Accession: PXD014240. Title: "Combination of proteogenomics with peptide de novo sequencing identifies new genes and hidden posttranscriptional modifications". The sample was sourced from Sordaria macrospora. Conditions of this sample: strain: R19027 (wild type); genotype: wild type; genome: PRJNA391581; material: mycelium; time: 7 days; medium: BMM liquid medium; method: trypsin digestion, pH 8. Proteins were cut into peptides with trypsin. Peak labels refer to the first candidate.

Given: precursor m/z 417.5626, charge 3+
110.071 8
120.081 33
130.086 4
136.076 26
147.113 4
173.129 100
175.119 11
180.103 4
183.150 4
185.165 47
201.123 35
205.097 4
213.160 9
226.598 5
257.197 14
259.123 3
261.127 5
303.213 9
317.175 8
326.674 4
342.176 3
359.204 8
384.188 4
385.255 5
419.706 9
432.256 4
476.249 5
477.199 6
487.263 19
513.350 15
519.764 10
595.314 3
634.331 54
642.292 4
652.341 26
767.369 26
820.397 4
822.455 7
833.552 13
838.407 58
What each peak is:
y_1 +R 175.119
y_2 +K 303.213
y_3 +E 432.256
y_4 +Y 595.314
y_5 +G 652.341
y_5^2 326.674
y_6 +D 767.369
y_6^2 384.188
y_7 +A 838.407
y_7^2 419.706
y_8^2 +L 476.249
y_9^2 +S 519.764
b_2 +LV 213.160
y_5-H2O 634.331
y_7-H2O 820.397
a_2 185.165
internal SL-CO 173.129
internal SL 201.123
imm(Y) 136.076
Putative peptide: LVSLADGYEKR - very strong
Formula: C55H91N15O18; Matched intensity: 72%; Cleavages seen: 9 of 10; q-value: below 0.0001; Source protein: MPN domain-containing protein (SMACR_01502, A0A8S8ZL55); Order taken from the database: L1-V2